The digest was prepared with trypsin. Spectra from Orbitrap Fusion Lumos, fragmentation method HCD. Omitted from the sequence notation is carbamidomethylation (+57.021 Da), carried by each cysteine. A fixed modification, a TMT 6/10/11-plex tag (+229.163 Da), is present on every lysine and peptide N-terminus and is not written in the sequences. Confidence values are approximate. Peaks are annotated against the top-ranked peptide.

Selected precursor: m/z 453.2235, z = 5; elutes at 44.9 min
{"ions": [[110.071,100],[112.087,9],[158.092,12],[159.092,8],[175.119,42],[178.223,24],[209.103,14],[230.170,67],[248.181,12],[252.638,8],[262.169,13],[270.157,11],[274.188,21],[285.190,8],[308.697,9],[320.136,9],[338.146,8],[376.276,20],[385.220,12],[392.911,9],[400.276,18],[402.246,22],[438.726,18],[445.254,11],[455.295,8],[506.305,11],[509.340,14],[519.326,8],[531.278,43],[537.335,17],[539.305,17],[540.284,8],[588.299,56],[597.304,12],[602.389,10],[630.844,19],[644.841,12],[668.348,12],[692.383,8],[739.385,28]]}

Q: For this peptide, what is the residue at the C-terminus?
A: R = arginine.

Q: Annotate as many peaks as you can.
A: y1 175.119; y2 274.188; y3 402.246; y4 539.305; y4²⁺ 270.157; y5 668.348; y6 739.385; y7²⁺ 438.726; b2²⁺ 262.169; y1-NH3 158.092; y3-NH3 385.220; b2-NH3 506.305; b3-NH3 692.383; b5-H3PO4²⁺ 445.254; b7-H3PO4²⁺ 531.278; b8-H3PO4²⁺ 588.299; b9-H3PO4²⁺ 644.841; internal-HA 209.103; internal-HAE-H2O 320.136; internal-HAE 338.146; immonium H 110.071; immonium R-NH3 112.087; immonium W 159.092; whole tag 230.170

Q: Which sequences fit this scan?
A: HRWPT[Phospho]GDNIHAEHQVR (prob. 0.99)

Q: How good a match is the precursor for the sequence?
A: The calculated m/z is 453.2234, so the error is +0.2 ppm.

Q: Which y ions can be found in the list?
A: y1, y2, y3, y4, y5, y6 and y7.